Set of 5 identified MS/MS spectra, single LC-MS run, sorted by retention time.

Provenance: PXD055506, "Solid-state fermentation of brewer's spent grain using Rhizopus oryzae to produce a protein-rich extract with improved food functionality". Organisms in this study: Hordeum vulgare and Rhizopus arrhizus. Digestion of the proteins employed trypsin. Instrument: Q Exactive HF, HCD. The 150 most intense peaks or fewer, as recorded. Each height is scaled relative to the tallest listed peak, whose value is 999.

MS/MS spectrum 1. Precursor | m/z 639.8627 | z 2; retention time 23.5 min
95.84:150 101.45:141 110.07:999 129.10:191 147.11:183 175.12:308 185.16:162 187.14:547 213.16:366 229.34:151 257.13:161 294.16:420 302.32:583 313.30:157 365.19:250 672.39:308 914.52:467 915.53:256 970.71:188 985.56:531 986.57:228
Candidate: VGHAELVGEVIR
Conf.: probable
Close rivals: none in contention
PTMs: none
Chemical formula: C56H95N17O17
Peak annotations:
* 175.12 = y1
* 672.39 = y6
* 914.52 = y8
* 985.56 = y9
* 294.16 = b3
* 365.19 = b4
* 129.10 = a2
* 185.16 = LV-28 internal
* 213.16 = LV internal
* 110.07 = imm(H)
* 915.53 = y8 isotope
* 986.57 = y9 isotope

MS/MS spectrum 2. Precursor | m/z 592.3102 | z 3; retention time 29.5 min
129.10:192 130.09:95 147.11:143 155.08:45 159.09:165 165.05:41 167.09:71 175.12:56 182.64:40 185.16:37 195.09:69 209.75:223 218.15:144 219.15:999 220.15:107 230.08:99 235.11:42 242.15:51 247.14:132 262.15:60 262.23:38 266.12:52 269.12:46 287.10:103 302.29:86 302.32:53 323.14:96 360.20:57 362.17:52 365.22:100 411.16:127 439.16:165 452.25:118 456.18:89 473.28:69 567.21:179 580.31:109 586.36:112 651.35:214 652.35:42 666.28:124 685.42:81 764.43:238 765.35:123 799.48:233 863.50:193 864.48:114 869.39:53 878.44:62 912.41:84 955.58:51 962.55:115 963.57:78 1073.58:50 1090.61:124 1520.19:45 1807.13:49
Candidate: FVDEGHQVVLAQSFAK
Conf.: confident
Close rivals: none in contention
PTMs: none
Chemical formula: C81H123N21O24
Peak annotations:
* 147.11 = y1
* 218.15 = y2
* 365.22 = y3
* 452.25 = y4
* 580.31 = y5
* 651.35 = y6
* 764.43 = y7
* 863.50 = y8
* 962.55 = y9
* 1090.61 = y10
* 247.14 = b2
* 362.17 = b3
* 912.41 = b8
* 129.10 = y1-18
* 130.09 = y1-17
* 473.28 = y9-17^2
* 1073.58 = y10-17
* 219.15 = a2
* 167.09 = GH-28 internal
* 195.09 = GH internal
* 235.11 = SF internal
* 266.12 = HQ internal
* 323.14 = GHQ internal
* 439.16 = DEGH internal
* 220.15 = a2 isotope
* 652.35 = y6 isotope

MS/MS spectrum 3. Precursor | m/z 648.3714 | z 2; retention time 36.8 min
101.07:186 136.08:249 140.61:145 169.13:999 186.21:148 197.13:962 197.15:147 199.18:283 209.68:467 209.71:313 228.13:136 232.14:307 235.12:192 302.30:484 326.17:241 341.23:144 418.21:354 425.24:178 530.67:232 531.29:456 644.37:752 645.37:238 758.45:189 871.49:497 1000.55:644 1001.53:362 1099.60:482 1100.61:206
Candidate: VPVENIILGEGR
Conf.: confident
Close rivals: none in contention
PTMs: none
Chemical formula: C57H98N16O18
Peak annotations:
* 232.14 = y2
* 418.21 = y4
* 531.29 = y5
* 644.37 = y6
* 871.49 = y8
* 1000.55 = y9
* 1099.60 = y10
* 197.13 = b2
* 425.24 = b4
* 169.13 = a2
* 228.13 = NI internal
* 326.17 = PVE internal
* 1100.61 = y10 isotope

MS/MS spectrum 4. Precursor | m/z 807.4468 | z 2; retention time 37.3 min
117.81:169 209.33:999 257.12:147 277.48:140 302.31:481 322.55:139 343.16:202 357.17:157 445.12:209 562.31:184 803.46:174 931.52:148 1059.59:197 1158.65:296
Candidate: AGVDIVQQIQSTNLK
Conf.: probable
Close rivals: none in contention
PTMs: none
Chemical formula: C69H120N20O24
Peak annotations:
* 562.31 = y5
* 803.46 = y7
* 931.52 = y8
* 1059.59 = y9
* 1158.65 = y10
* 343.16 = b4

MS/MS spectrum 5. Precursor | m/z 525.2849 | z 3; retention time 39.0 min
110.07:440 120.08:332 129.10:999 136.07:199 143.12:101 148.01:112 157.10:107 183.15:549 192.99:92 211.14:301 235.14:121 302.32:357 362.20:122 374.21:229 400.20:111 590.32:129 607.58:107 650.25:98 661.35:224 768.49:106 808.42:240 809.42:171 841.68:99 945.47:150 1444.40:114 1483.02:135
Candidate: GVPLYVHFADLAGSK
Conf.: probable
Close rivals: none in contention
PTMs: none
Chemical formula: C74H112N18O20
Peak annotations:
* 362.20 = y4
* 590.32 = y6
* 661.35 = y7
* 808.42 = y8
* 945.47 = y9
* 157.10 = b2
* 129.10 = a2
* 183.15 = PL-28 internal
* 211.14 = PL internal
* 374.21 = PLY internal
* 400.20 = YVH internal
* 110.07 = imm(H)
* 120.08 = imm(F)
* 136.07 = imm(Y)
* 809.42 = y8 isotope